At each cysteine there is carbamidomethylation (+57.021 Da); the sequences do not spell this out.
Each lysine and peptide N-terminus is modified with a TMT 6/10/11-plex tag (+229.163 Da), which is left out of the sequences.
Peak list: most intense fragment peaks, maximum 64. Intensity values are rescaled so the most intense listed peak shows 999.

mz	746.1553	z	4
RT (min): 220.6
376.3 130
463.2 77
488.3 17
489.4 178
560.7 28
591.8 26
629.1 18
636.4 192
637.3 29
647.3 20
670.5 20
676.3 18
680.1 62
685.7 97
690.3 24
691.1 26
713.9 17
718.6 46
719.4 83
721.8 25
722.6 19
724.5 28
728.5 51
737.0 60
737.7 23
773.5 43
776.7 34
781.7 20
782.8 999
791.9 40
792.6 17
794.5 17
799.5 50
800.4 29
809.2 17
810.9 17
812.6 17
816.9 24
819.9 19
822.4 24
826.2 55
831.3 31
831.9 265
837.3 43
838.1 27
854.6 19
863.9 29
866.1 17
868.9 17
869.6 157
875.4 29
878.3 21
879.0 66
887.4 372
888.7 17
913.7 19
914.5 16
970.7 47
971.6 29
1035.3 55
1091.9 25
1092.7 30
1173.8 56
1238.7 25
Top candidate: FETFPTSVSKDELENYFIK (prob. 99%)
Chemical formula: C131[13C]12H216N25[15N]3O40
Matched intensity: 21%
Backbone bonds with an ion: 8 of 18
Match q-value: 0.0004
Observed mass: 2980.592 Da
Interpreted peaks: y1+ at 376.3, y2+ at 489.4, y3+ at 636.4, y3+ 13C at 637.3, b10++ at 791.9, y4+ at 799.5, y4+ 13C at 800.4, y10++ at 879.0, b13++ at 970.7, b14++ at 1035.3, b16++ at 1173.8

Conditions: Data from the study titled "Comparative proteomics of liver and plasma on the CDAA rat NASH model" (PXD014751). Sampled organism(s): Rattus norvegicus. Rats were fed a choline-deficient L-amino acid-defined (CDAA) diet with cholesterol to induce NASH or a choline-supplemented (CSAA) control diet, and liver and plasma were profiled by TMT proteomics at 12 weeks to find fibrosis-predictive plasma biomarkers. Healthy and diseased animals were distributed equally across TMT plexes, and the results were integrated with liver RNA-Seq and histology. Proteolysis was carried out with trypsin. The fragmentation method was CID, and the measurements were made on Orbitrap Fusion Lumos. Fragment tolerance: 0.5 m/z.